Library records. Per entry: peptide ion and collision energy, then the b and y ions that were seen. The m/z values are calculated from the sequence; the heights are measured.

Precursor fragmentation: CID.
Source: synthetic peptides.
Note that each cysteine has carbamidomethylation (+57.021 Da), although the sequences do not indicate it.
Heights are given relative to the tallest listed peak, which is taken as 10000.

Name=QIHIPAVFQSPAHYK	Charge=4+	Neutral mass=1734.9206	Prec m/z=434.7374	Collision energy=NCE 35
mz height Annotation
147.113 235 y1+
173.429 148 y4+++
190.108 22 b3++
224.121 60 y3++
234.790 55 y6+++
242.150 52 b2+
246.650 242 b4++
259.640 75 y4++
277.477 114 y7+++
295.176 176 b5++
308.166 839 y5++
310.176 275 y2+
326.500 672 y8+++
330.695 375 b6++
351.682 433 y6++
359.522 323 y9+++
379.209 1158 b3+
380.229 374 b7++
383.201 66 y10+++
415.552 10000 y11+++
415.711 10000 y7++
447.235 179 y3+
453.247 748 y12+++
453.763 748 b8++
476.258 149 b13+++
489.246 1873 y8++
492.293 757 b4+
498.933 352 y13+++
517.793 424 b9++
518.272 655 y4+
536.628 297 y14+++
538.780 1250 y9++
561.309 112 b10++
589.346 28 b5+
615.325 892 y5+
622.825 3669 y11++
645.354 32 b12++
660.383 283 b6+
679.367 56 y12++
702.357 491 y6+
747.896 17 y13++
759.451 170 b7+
795.415 17 b14++
830.416 58 y7+
906.520 5 b8+
977.484 35 y8+
1076.552 9 y9+
//

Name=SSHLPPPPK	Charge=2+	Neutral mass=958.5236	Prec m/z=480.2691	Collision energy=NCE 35
mz height Annotation
147.113 70 y1+
175.071 45 b2+
213.111 40 b4++
244.166 644 y2+
261.637 8 b5++
268.166 32 y5++
310.164 287 b6++
312.130 3489 b3+
341.218 1565 y3+
358.690 732 b7++
393.237 7534 y7++
407.216 750 b8++
425.214 5112 b4+
436.753 458 y8++
438.271 1124 y4+
522.267 295 b5+
535.324 10000 y5+
619.320 438 b6+
648.408 2192 y6+
716.373 506 b7+
785.467 183 y7+
813.425 65 b8+
872.499 1 y8+
//

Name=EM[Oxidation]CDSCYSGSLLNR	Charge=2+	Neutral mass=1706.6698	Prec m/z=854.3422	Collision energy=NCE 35
mz height Annotation
277.085 188 b2+
289.162 2307 y2+
402.246 4385 y3+
437.116 225 b3+
455.243 24 y8++
515.330 4321 y4+
535.258 322 y9++
552.143 224 b4+
602.362 2350 y5+
639.175 266 b5+
659.383 7583 y6+
716.303 1394 y12++
746.416 10000 y7+
789.821 275 y13++
799.206 657 b6+
909.479 5713 y8+
962.269 1332 b7+
1049.301 803 b8+
1069.510 2834 y9+
1106.322 297 b9+
1156.542 2639 y10+
1193.354 561 b10+
1271.568 1973 y11+
1306.438 938 b11+
1419.522 1282 b12+
1431.599 2043 y12+
1533.565 470 b13+
//

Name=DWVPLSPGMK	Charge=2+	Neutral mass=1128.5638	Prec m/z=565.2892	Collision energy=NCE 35
mz height Annotation
260.133 122 y5++
278.153 17 y2+
302.114 3528 b2+
335.175 13 y3+
365.202 206 y7++
401.182 4705 b3+
414.736 509 y8++
432.228 272 y4+
498.235 87 b4+
519.260 256 y5+
611.319 129 b5+
632.344 123 y6+
698.351 200 b6+
729.396 10000 y7+
795.404 7 b7+
828.465 1414 y8+
852.425 48 b8+
983.466 298 b9+
1014.544 4 y9+
//

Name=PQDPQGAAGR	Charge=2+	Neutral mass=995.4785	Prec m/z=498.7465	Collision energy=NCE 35
mz height Annotation
175.119 146 y1+
216.122 13 y5++
226.119 2764 b2+
232.140 359 y2+
280.151 15 y6++
303.178 614 y3+
328.677 335 y7++
341.146 6172 b3+
374.215 265 y4+
386.191 145 y8++
431.236 916 y5+
438.198 115 b4+
450.220 546 y9++
559.295 186 y6+
566.257 464 b5+
623.278 157 b6+
656.347 10000 y7+
694.315 440 b7+
765.353 368 b8+
771.374 6743 y8+
822.374 121 b9+
899.433 462 y9+
//

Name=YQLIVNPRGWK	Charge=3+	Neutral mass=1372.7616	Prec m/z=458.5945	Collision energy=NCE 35
mz height Annotation
147.113 57 y1+
167.100 3 y2++
195.610 2 y3++
292.129 1556 b2+
322.187 34 y5++
333.192 13 y2+
379.209 138 y6++
390.214 11 y3+
405.213 308 b3+
428.743 643 y7++
485.285 1591 y8++
518.297 66 b4+
521.296 2 b9++
541.827 10000 y9++
546.315 7 y4+
605.856 554 y10++
614.335 26 b10++
617.366 18 b5+
643.367 55 y5+
731.409 11 b6+
757.410 62 y6+
856.479 63 y7+
969.563 3 y8+
984.562 1 b8+
//

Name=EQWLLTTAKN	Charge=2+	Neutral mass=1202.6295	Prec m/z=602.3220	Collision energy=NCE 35
mz height Annotation
258.108 723 b2+
261.156 1234 y2+
324.190 13 y6++
332.193 984 y3+
433.241 3909 y4+
444.188 665 b3+
473.771 1210 y8++
534.288 10000 y5+
536.295 903 b9++
537.801 256 y9++
557.272 898 b4+
647.372 6890 y6+
670.356 1721 b5+
760.456 2190 y7+
771.404 726 b6+
872.451 293 b7+
943.488 1782 b8+
946.536 3240 y8+
1071.583 1360 b9+
1074.594 29 y9+
//

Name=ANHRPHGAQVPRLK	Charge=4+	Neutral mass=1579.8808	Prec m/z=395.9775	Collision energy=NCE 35
mz height Annotation
139.438 19 y3+++
147.113 319 y1+
162.077 9 b3++
186.087 576 b2+
192.772 13 b5+++
208.653 17 y3++
238.458 48 b6+++
240.127 284 b4++
247.497 59 y6+++
257.179 1039 y4++
257.465 1039 b7+++
260.197 117 y2+
271.176 31 y7+++
281.144 316 b8+++
288.654 134 b5++
290.184 13 y8+++
306.713 225 y5++
323.146 345 b3+
323.830 1102 b9+++
335.870 390 y9+++
357.183 422 b6++
368.221 1377 y10+++
370.742 384 y6++
385.694 1382 b7++
389.204 26 b11+++
406.261 60 y7++
416.298 302 y3+
420.255 1165 y11+++
421.212 1527 b8++
434.772 1114 y8++
441.238 2086 b12+++
465.941 8374 y12+++
479.247 4502 b4+
485.242 10000 b9++
503.955 1041 y13+++
513.351 6128 y4+
534.776 732 b10++
551.828 585 y10++
576.300 7 b5+
583.302 34 b11++
612.419 263 y5+
661.353 6 b12++
698.408 5 y12++
713.359 55 b6+
740.478 182 y6+
755.429 3 y13++
770.380 2 b7+
811.515 30 y7+
841.418 28 b8+
868.536 51 y8+
//